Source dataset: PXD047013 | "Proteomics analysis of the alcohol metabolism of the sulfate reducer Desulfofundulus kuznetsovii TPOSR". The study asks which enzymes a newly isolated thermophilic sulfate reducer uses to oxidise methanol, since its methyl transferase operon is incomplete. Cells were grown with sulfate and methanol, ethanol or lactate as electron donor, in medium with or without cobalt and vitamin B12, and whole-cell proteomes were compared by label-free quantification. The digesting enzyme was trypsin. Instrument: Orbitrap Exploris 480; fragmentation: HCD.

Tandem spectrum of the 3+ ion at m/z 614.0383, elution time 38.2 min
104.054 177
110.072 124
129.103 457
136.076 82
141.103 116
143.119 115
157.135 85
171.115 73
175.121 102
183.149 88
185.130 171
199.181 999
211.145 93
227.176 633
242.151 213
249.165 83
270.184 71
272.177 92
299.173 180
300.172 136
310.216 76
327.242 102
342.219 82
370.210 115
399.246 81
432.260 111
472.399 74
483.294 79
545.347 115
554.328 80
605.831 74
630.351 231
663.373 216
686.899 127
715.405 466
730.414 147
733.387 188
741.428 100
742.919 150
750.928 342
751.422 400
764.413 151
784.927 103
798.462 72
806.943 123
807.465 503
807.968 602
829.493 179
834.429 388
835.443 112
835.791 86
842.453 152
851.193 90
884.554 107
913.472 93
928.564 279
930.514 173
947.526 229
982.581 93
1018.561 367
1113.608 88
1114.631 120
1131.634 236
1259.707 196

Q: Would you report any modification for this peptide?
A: None.

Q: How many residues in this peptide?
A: A total of 18 residues.

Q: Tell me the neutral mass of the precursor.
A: The neutral mass is 1839.093 Da, from (m/z − 1.00728) × 3.

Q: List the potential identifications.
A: LILAGIGALALTTERAEK (confidence 0.99)

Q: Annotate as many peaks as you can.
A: 129.10 y1-H2O, 143.12 internal GI-CO, 157.14 internal LA-CO, 171.12 internal GI, 185.13 internal LA, 199.18 a2, 227.18 b2, 242.15 internal LAG, 299.17 internal AGIG, 630.35 y12++, 686.90 y13++, 715.41 y14++, 733.39 y6, 750.93 y15++, 798.46 y16-H2O++, 807.47 y16++, 807.97 y16++ isotope, 834.43 y7, 947.53 y8, 1018.56 y9, 1113.61 y10-H2O, 1114.63 y10-NH3, 1131.63 y10, 1259.71 y12

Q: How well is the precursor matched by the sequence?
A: The computed m/z is 614.0349; the error is therefore +5.5 ppm.